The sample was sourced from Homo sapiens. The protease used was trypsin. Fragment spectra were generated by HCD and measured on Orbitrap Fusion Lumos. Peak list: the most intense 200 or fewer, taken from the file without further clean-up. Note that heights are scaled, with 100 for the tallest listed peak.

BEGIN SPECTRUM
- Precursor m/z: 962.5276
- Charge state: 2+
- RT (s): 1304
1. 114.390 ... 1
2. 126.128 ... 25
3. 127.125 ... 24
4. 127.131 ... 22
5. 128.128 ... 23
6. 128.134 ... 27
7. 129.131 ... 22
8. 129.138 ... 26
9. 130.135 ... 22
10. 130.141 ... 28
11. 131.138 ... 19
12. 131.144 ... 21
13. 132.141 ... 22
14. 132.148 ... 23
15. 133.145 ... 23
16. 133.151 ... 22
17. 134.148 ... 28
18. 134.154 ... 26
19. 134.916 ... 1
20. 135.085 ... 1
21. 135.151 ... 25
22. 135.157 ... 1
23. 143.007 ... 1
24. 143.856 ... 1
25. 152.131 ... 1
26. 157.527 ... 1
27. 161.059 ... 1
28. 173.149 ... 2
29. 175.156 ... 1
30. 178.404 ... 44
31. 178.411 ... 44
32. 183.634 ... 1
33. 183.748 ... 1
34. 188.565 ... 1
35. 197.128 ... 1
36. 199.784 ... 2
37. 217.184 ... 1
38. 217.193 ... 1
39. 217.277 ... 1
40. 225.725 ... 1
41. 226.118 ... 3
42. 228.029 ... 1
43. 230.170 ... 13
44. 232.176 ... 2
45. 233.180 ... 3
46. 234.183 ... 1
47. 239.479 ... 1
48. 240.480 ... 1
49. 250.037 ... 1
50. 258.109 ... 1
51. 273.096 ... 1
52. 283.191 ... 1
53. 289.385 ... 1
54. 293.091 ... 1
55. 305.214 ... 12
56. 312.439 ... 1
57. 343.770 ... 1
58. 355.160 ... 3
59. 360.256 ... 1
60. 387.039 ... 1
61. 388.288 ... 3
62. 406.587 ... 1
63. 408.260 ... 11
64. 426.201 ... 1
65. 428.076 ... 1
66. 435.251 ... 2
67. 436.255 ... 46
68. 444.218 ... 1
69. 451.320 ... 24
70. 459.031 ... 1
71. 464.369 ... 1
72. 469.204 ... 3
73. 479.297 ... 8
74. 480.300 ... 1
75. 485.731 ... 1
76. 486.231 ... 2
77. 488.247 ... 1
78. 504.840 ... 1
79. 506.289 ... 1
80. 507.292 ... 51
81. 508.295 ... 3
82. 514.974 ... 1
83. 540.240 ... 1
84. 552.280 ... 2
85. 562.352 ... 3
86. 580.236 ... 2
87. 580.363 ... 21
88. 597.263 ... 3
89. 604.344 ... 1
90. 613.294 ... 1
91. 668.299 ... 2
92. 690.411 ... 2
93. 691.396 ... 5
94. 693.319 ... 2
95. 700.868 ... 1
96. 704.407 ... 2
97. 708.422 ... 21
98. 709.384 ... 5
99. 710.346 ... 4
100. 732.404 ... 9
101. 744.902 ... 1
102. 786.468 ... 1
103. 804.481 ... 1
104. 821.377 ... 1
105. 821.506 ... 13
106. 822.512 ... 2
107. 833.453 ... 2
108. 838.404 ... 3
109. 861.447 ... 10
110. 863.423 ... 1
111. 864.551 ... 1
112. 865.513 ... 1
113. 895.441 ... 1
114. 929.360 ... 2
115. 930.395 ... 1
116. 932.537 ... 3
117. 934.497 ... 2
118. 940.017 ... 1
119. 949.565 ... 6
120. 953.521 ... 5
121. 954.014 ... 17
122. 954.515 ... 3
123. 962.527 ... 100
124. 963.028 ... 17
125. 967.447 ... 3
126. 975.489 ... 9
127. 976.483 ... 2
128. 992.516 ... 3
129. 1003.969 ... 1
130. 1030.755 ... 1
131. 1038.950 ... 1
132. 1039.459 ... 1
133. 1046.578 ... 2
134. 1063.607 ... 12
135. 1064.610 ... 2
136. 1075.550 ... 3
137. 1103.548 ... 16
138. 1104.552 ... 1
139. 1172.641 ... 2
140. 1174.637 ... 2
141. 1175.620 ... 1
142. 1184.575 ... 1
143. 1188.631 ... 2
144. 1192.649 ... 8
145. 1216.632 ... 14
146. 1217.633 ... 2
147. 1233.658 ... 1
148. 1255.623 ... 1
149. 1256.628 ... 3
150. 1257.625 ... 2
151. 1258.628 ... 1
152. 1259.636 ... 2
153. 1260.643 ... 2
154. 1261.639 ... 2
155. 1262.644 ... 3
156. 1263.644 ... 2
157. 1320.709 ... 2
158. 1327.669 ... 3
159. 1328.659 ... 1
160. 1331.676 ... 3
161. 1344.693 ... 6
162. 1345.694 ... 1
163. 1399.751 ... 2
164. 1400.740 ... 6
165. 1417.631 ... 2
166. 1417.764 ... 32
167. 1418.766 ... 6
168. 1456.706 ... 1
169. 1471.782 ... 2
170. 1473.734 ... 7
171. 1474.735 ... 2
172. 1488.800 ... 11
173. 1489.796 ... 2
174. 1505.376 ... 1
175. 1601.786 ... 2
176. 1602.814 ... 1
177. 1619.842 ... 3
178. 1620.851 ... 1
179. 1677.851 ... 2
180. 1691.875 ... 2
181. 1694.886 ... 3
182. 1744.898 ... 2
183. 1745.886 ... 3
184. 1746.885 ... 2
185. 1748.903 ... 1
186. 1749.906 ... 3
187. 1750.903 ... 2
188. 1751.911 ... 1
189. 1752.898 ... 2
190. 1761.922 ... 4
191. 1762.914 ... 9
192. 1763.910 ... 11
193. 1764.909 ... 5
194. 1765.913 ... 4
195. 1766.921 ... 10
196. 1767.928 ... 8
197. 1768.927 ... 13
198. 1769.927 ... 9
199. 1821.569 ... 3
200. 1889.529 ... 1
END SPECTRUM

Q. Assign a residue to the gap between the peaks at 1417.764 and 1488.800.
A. The distance between the peaks is 71.036, which fits the residue mass of alanine (A), 71.037.

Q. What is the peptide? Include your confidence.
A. (tmtpro)-MAPQENQLQEK(tmtpro) (almost certain, 99%)

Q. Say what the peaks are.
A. 126.128 -> reporter ion, 127.125 -> reporter ion, 127.131 -> reporter ion, 128.128 -> reporter ion, 128.134 -> reporter ion, 129.131 -> reporter ion, 129.138 -> reporter ion, 130.135 -> reporter ion, 130.141 -> reporter ion, 131.138 -> reporter ion, 131.144 -> reporter ion, 132.141 -> reporter ion, 132.148 -> reporter ion, 133.145 -> reporter ion, 133.151 -> reporter ion, 134.148 -> reporter ion, 134.154 -> reporter ion, 135.151 -> reporter ion, 135.157 -> reporter ion, 226.118 -> internal-PQ, 258.109 -> internal-QE, 305.214 -> tag ion, 355.160 -> internal-PQE, 408.260 -> a1, 426.201 -> internal-APQE, 436.255 -> b1, 451.320 -> y1, 469.204 -> internal-PQEN, 479.297 -> a2, 480.300 -> a2+i, 507.292 -> b2, 508.295 -> b2+i, 562.352 -> y2-H2O, 580.363 -> y2, 597.263 -> internal-PQENQ, 604.344 -> b3, 690.411 -> y3-H2O, 691.396 -> y3-NH3, 700.868 -> y9-NH3(2+), 704.407 -> a4, 708.422 -> y3, 709.384 -> y9(2+), 710.346 -> internal-PQENQL, 732.404 -> b4, 744.902 -> y10(2+), 804.481 -> y4-NH3, 821.506 -> y4, 822.512 -> y4+i, 833.453 -> a5, 861.447 -> b5, 932.537 -> y5-NH3, 949.565 -> y5, 953.521 -> precursor-H2O(2+), 954.014 -> precursor-NH3(2+), 954.515 -> precursor-NH3(2+)+i, 962.527 -> precursor(2+), 963.028 -> precursor(2+)+i, 975.489 -> b6, 1046.578 -> y6-NH3, 1063.607 -> y6, 1064.610 -> y6+i, 1075.550 -> a7, 1103.548 -> b7, 1104.552 -> b7+i, 1174.637 -> y7-H2O, 1175.620 -> y7-NH3, 1188.631 -> a8, 1192.649 -> y7, 1216.632 -> b8, 1217.633 -> b8+i, 1320.709 -> y8, 1327.669 -> b9-NH3, 1344.693 -> b9, 1345.694 -> b9+i, 1399.751 -> y9-H2O, 1400.740 -> y9-NH3, 1417.764 -> y9, 1418.766 -> y9+i, 1456.706 -> b10-NH3, 1471.782 -> y10-NH3, 1473.734 -> b10, 1474.735 -> b10+i, 1488.800 -> y10, 1489.796 -> y10+i

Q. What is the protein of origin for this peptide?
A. DNA repair protein XRCC4 (XRCC4, Q13426), residues 286 to 296.

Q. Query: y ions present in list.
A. y1, y2, y3, y4, y5, y6, y7, y8, y9 and y10.

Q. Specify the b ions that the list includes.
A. b1, b2, b3, b4, b5, b6, b7, b8, b9 and b10.

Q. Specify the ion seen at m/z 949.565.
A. The peak at m/z 949.565 is assigned to y5, which represents the last 5 residues (QLQEK), charge 1+.